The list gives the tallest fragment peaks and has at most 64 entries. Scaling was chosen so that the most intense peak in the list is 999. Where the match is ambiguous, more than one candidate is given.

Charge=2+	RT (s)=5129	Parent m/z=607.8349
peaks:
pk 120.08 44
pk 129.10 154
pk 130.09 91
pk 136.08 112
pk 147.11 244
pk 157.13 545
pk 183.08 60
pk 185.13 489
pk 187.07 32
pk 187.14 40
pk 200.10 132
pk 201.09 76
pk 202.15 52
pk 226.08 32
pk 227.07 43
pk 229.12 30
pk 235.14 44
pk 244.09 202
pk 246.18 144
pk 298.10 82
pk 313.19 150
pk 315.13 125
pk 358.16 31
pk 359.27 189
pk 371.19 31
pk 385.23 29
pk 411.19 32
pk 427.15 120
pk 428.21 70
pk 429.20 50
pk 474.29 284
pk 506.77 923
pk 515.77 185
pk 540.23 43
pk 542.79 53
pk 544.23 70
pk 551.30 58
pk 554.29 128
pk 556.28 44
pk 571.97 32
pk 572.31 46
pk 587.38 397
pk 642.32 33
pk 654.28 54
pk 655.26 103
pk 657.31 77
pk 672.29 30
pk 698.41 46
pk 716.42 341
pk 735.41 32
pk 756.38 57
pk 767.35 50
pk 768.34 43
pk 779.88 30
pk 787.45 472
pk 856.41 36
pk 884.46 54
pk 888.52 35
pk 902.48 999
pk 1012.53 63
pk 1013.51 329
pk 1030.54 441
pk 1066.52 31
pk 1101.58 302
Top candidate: LAQDAELDLVK
Confidence in the match: secure
Alternatives: none in contention
Mods: none
Formula: C53H91N13O19
Monoisotopic mass: 1213.6554 Da
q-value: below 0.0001
Protein match: Translation initiation factor IF-3 (infC, C0D2Q1)
Location: 51-61
Protein's organism: [Clostridium] asparagiforme
Neutral mass: 1213.655 Da
Residues the ladder does not order: none
Explained peaks: 129.10 -> y1-H2O; 130.09 -> y1-NH3; 147.11 -> y1; 157.13 -> a2; 183.08 -> int(AE-H2O); 185.13 -> b2; 187.07 -> int(DA); 200.10 -> int(AQ); 201.09 -> int(AE); 229.12 -> int(LD); 244.09 -> int(QD); 246.18 -> y2; 313.19 -> b3; 315.13 -> int(AQD); 358.16 -> int(ELD); 359.27 -> y3; 385.23 -> y7-H2O++; 411.19 -> b4-NH3; 428.21 -> b4; 474.29 -> y4; 506.77 -> y9-H2O++; 515.77 -> y9++; 551.30 -> y10++; 587.38 -> y5; 698.41 -> y6-H2O; 716.42 -> y6; 787.45 -> y7; 902.48 -> y8; 1012.53 -> y9-H2O; 1013.51 -> y9-NH3; 1030.54 -> y9; 1101.58 -> y10

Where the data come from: Digestion protease: trypsin. The mass spectrometer was Orbitrap Fusion.